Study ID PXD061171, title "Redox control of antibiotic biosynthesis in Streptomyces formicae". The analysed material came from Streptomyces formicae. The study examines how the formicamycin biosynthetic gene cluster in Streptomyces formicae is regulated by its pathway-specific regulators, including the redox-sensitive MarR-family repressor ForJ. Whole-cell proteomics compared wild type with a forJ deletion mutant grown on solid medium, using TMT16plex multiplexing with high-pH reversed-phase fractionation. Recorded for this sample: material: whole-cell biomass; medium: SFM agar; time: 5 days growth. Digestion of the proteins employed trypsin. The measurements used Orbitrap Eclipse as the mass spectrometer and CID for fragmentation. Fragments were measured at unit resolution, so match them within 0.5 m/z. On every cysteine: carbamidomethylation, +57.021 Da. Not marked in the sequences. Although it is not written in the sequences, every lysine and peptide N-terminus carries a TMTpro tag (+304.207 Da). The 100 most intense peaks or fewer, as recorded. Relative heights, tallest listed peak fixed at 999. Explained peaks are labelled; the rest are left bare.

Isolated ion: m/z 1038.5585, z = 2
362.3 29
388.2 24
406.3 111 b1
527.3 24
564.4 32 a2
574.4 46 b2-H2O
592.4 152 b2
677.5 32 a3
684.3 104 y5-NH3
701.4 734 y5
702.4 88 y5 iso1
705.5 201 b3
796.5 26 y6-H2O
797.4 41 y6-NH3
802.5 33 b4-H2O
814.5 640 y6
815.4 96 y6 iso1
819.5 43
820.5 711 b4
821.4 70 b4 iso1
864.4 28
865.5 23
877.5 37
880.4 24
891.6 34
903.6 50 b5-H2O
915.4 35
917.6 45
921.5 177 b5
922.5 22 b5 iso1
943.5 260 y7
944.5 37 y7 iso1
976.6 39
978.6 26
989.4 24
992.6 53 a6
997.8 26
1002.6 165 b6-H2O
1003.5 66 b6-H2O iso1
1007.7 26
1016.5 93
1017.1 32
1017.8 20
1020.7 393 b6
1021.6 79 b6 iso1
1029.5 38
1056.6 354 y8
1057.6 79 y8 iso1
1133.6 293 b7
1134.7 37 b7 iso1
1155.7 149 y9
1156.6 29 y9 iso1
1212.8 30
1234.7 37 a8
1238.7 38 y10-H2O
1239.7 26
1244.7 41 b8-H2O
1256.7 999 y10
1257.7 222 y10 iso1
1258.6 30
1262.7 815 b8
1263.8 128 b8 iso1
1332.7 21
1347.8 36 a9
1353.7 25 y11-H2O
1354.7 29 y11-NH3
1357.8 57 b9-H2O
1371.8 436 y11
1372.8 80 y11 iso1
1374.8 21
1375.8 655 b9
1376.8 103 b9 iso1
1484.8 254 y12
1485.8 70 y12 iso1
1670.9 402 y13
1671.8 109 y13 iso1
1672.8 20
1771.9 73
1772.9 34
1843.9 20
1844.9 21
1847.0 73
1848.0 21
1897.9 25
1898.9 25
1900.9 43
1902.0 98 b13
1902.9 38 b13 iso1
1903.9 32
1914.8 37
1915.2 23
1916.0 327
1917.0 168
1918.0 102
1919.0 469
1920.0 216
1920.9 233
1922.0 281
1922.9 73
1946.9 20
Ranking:
1. TWLDTVLELPWNER - firm
Formula: C90[13C]7H147N21[15N]2O27
Calculated monoisotopic mass: 2075.1012 Da
Bonds covered: 10 of 13
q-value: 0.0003
Stretches of unproven order: P10-E13